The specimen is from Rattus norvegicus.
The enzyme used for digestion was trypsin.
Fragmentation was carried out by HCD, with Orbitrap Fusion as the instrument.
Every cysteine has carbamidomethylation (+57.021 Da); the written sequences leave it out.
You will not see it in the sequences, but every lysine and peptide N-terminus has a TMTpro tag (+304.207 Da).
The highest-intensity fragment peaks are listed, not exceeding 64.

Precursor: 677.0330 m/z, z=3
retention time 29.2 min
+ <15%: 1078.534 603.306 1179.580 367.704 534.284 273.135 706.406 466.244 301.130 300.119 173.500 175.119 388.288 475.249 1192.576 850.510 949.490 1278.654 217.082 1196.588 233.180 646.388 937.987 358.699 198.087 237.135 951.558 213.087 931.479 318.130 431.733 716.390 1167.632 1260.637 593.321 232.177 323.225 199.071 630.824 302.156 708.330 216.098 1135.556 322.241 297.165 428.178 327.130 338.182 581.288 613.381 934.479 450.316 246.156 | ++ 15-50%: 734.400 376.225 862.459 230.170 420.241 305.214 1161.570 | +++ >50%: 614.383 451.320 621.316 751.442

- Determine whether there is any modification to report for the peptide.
  No.

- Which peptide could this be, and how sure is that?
  DNSLQSETVHYK 99%

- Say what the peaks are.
  198.087	int(QS-H2O)
199.071	int(SE-H2O)
216.098	int(QS)
217.082	int(SE)
237.135	int(VH)
273.135	int(HY-CO)
300.119	int(SET-H2O)
301.130	int(HY)
305.214	intact tag
318.130	int(SET)
338.182	int(TVH)
376.225	y3^2
420.241	b1
451.320	y1
534.284	b2
593.321	a3
603.306	b3-H2O
614.383	y2
621.316	b3
706.406	a4
716.390	b4-H2O
734.400	b4
751.442	y3
850.510	y4
862.459	b5
931.479	b6-H2O
949.490	b6
951.558	y5
1078.534	b7
1161.570	b8-H2O
1167.632	y7
1179.580	b8
1260.637	b9-H2O
1278.654	b9

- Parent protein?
  E3 ubiquitin ligase Rnf157 (Rnf157, M0R5D6), residues 153 to 164.